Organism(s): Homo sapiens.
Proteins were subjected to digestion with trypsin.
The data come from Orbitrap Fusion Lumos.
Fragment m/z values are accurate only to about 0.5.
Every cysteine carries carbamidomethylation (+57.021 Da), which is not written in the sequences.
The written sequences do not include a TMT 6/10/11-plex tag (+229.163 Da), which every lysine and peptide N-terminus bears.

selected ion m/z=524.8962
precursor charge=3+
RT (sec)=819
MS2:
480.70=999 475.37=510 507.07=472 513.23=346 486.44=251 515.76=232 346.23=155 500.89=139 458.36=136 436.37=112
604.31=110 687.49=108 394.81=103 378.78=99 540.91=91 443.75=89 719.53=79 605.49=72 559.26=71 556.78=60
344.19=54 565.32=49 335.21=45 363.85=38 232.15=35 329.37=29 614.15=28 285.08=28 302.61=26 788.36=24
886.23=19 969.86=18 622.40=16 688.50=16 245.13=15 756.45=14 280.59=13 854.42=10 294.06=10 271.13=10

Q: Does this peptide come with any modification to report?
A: Yes, the peptide carries phosphorylation on S5.

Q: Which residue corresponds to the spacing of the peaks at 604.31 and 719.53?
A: The peaks are 115.22 apart, matching aspartate (D) with residue mass 115.03.

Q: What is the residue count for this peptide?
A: Peptide length = 11 residues.

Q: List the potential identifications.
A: VETQS[+79.9663]DEENGR
P(correct): 98%

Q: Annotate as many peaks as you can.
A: 232.15 y2, 302.61 y5^2, 329.37 b1, 346.23 y3, 378.78 b5-H3PO4^2, 394.81 y7-H3PO4^2, 436.37 b6-H3PO4^2, 443.75 y7^2, 458.36 b2, 475.37 y4, 500.89 b7-H3PO4^2, 540.91 b7-H2O^2, 559.26 b3, 565.32 b8-H3PO4^2, 604.31 y5, 687.49 b4, 688.50 b4 M+1, 719.53 y6, 756.45 b5-H3PO4, 788.36 y7-H3PO4, 854.42 b5

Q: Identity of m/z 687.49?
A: The peak at m/z 687.49 belongs to b4, i.e. the first 4 residues (VETQ), charge 1+.

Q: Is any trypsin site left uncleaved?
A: No site was missed.

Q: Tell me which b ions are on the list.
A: b1, b2, b3, b4 and b5.

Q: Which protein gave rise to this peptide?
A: DNA-binding protein Ikaros (IKZF1, Q13422), residues 59 to 69.